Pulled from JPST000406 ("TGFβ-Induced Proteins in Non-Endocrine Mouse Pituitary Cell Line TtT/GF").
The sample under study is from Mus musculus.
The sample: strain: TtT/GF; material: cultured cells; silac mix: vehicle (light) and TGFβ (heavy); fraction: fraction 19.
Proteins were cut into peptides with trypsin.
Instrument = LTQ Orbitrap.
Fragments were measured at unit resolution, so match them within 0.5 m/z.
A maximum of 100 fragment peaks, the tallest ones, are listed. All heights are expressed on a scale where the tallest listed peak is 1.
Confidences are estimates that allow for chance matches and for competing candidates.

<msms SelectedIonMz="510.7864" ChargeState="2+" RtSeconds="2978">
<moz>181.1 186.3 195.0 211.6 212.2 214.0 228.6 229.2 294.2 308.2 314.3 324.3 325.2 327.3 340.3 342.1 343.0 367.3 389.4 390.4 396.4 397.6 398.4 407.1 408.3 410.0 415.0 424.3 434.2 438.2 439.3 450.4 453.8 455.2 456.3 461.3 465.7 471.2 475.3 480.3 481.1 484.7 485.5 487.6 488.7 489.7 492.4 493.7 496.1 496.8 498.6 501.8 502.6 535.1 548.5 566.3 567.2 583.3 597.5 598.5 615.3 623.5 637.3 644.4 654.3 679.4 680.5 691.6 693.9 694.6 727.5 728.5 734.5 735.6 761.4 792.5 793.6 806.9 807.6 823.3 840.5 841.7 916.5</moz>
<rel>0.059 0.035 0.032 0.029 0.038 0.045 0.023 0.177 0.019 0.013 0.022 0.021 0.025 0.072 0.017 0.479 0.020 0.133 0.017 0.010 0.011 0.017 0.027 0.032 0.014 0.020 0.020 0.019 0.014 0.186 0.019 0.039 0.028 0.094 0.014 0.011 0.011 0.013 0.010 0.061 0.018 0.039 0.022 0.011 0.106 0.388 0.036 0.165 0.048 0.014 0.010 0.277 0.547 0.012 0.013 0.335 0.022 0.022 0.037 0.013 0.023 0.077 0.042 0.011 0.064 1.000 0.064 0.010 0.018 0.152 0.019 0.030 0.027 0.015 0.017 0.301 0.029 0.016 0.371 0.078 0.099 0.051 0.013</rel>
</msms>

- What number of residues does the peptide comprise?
  Its length is 8 residues.

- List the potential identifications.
  NNIIQAWR(+6.02) 99%

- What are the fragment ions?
  y(1)	181.1
y(2)	367.3
y(3)	438.2
y(4)	566.3
y(5)	679.4
y(6)	792.5
y(7)++	453.8
b(2)	229.2
b(3)	342.1
b(4)	455.2
b(5)	583.3
b(6)	654.3
b(7)	840.5
b(3)-NH3	325.2
b(6)-NH3	637.3
b(7)-NH3	823.3
a(3)	314.3
parent-H2O++	501.8
y(3) M+1	439.3
b(4) M+1	456.3
y(4) M+1	567.2
y(5) M+1	680.5
y(6) M+1	793.6
b(7) M+1	841.7

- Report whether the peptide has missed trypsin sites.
  Zero missed sites.

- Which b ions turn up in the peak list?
  b2, b3, b4, b5, b6 and b7.

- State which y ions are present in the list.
  y1, y2, y3, y4, y5, y6 and y7.